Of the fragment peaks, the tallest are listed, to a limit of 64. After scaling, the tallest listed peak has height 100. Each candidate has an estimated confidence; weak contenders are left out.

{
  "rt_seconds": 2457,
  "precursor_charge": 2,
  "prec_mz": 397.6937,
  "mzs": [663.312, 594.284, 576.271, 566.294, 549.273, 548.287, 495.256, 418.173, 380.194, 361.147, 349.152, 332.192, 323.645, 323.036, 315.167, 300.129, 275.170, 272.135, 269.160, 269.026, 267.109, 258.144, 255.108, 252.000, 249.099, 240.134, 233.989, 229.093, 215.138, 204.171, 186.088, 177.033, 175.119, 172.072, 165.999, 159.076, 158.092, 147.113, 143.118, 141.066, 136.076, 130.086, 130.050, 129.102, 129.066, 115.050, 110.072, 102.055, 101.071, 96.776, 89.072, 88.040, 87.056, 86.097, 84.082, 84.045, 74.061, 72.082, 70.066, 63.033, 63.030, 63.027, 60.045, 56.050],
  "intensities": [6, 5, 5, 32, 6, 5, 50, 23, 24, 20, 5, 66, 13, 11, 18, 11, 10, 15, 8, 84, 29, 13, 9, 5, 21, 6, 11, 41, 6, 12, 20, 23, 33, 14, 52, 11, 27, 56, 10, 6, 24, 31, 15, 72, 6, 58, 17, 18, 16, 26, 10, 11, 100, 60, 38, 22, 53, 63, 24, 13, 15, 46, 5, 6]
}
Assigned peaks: imm(Q-NH3) at 84.045, imm(K-NH3) at 84.082, a2 at 87.056, imm(Q) at 101.071, b2 at 115.050, y1-H2O at 129.102, y1-NH3 at 130.086, imm(Y) at 136.076, y1 at 147.113, b3 at 229.093, y2-NH3 at 258.144, a4 at 272.135, y2 at 275.170, b4 at 300.129, y3-NH3 at 315.167, y3 at 332.192, int(NAY) at 349.152, y4 at 495.256, y5-NH3 at 549.273, y5 at 566.294, y6-NH3 at 663.312
Suggested sequence: GGNAYGQK
Reliability: 0.99
Intensity explained: 44% | Bonds covered: 6 of 7 | Peptide ends: one end was not made by the enzyme | Residues the ladder does not order: none

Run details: Proteins were subjected to digestion with trypsin. Acquired on Q Exactive with HCD.